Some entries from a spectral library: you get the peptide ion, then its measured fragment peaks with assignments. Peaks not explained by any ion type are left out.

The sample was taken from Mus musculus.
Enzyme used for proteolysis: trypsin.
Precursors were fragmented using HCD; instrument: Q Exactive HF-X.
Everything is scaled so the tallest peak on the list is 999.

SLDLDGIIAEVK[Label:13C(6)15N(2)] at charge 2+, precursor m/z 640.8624
	173.128 | 999 = a2
	201.123 | 466 = b2
	254.195 | 96 = y2
	316.150 | 383 = b3
	454.274 | 119 = y4
	483.293 | 66 = y9(2+)
	567.361 | 94 = y5
	737.464 | 135 = y7
	852.491 | 176 = y8
	965.573 | 76 = y9
	1080.603 | 194 = y10
Match confidence: secure